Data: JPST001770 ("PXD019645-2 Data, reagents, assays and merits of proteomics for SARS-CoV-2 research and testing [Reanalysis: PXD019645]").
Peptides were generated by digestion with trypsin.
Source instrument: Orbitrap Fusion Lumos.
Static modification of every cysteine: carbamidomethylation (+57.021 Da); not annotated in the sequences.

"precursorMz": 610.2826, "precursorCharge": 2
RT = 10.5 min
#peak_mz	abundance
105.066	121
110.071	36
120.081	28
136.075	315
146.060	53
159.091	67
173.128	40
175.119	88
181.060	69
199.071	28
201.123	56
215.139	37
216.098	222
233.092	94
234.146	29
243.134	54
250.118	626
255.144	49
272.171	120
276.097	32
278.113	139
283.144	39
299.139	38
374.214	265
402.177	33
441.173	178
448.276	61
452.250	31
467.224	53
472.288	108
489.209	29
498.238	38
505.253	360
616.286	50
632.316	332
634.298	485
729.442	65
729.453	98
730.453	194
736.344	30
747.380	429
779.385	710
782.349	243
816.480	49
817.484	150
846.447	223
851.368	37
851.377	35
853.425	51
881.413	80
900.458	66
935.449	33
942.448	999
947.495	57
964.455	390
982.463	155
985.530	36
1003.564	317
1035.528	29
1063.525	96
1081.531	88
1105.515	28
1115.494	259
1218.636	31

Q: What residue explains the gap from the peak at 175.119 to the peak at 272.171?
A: Subtraction gives 97.052, which matches the residue mass of proline (P) (97.053).

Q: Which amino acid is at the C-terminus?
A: Arginine, symbol R.

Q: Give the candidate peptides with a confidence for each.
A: {"NYYFCSLPR": "99%"}

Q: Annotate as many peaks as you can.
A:
175.119: y1 +R
272.171: y2 +P
472.288: y4 +SL
632.316: y5 +C
779.385: y6 +F
942.448: y7 +Y
1105.515: y8 +Y
278.113: b2 +NY
441.173: b3 +Y
255.144: y2-NH3
250.118: a2
120.081: Imm-F
136.075: Imm-Y
Probable second peptide in the scan: LDTHPAM[+15.9949]VTVLEMGAAR/3 at m/z 609.97, with y4 374.214, b4 467.224, y5 505.253, y6 634.298, y7 747.380, b7 782.349, y8 846.447, b8 881.413, y9 947.495, b9 982.463, b10 1081.531